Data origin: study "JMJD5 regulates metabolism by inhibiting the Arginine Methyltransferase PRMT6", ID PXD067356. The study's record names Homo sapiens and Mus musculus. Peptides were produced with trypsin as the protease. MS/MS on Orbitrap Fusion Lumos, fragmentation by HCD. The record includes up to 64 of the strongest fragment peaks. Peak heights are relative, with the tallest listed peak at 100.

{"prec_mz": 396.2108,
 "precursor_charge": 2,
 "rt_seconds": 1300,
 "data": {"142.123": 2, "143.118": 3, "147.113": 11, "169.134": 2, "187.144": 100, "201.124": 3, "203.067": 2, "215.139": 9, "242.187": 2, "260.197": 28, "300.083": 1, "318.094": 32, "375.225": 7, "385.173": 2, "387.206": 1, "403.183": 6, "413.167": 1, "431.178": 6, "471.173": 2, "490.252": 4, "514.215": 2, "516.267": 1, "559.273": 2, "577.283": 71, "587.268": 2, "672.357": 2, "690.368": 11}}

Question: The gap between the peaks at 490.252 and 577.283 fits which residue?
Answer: The separation is 87.031, consistent with serine (S) at residue mass 87.032.

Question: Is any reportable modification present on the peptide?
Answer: Negative.

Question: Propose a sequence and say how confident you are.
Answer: TLSDDIK [very high, 99%]

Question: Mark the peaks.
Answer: 147.113 -> y1 | 260.197 -> y2 | 375.225 -> y3 | 490.252 -> y4 | 577.283 -> y5 | 690.368 -> y6 | 215.139 -> b2 | 242.187 -> y2-H2O | 559.273 -> y5-H2O | 672.357 -> y6-H2O | 514.215 -> b5-H2O | 187.144 -> a2 | 387.206 -> parent-H2O++ | 201.124 -> int LS | 203.067 -> int SD | 300.083 -> int SDD-H2O | 318.094 -> int SDD | 431.178 -> int LSDD

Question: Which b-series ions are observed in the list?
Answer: b2.

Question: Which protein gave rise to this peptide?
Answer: Arginyl-tRNA--protein transferase 1 (ATE1, O95260, Homo sapiens), residues 142 to 148.

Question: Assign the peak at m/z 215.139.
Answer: The ion b2 accounts for m/z 215.139: the first 2 residues (TL), charge 1+.

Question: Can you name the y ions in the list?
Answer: y1, y2, y3, y4, y5 and y6.